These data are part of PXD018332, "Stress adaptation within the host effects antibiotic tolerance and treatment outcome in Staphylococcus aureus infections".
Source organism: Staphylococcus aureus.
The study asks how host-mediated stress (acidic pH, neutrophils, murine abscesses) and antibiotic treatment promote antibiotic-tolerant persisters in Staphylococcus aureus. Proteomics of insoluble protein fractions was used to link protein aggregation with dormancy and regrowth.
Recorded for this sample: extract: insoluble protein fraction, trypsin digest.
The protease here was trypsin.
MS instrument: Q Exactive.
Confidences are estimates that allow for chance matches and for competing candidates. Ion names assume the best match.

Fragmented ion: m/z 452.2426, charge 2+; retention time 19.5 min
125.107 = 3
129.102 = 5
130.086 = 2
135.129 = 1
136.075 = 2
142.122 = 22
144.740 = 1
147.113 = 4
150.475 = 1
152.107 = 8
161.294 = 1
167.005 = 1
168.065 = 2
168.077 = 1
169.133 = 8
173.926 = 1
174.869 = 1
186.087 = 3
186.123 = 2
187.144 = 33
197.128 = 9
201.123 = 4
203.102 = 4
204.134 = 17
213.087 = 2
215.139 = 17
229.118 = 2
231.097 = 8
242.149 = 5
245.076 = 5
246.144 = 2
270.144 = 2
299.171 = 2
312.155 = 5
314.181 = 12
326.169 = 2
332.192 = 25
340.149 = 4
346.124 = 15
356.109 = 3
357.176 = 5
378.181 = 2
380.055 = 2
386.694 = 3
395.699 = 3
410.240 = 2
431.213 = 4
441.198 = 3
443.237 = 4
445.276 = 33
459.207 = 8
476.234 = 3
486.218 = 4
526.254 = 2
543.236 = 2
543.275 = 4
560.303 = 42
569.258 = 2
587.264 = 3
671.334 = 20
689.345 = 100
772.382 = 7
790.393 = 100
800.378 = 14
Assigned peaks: [(147.113, "y1 +K"), (204.134, "y2 +G"), (332.192, "y3 +Q"), (445.276, "y4 +I"), (560.303, "y5 +D"), (689.345, "y6 +E"), (790.393, "y7 +T"), (395.699, "y7 2+"), (215.139, "b2 +LT"), (459.207, "b4 +ED"), (129.102, "y1-H2O"), (130.086, "y1-NH3"), (186.123, "y2-H2O"), (314.181, "y3-H2O"), (543.275, "y5-NH3"), (671.334, "y6-H2O"), (772.382, "y7-H2O"), (386.694, "y7-H2O 2+"), (197.128, "b2-H2O"), (326.169, "b3-H2O"), (441.198, "b4-H2O"), (187.144, "a2"), (431.213, "a4"), (443.237, "precursor-H2O 2+"), (186.087, "int(QG)"), (201.123, "int(DI-CO)"), (203.102, "int(TE-CO)"), (213.087, "int(TE-H2O)"), (229.118, "int(DI)"), (231.097, "int(TE)"), (242.149, "int(IQ)"), (245.076, "int(ED)"), (299.171, "int(IQG)"), (346.124, "int(TED)"), (357.176, "int(DIQ)"), (486.218, "int(EDIQ)")]
Interpretation: LTEDIQGK (near certain)
Modifications: none
Theoretical neutral mass: 902.4709 Da
Precursor error: -0.3 ppm
Bonds covered: 7 of 7
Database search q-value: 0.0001
Organism: Staphylococcus aureus
Neutral mass: 902.471 Da
Stretches of unproven order: none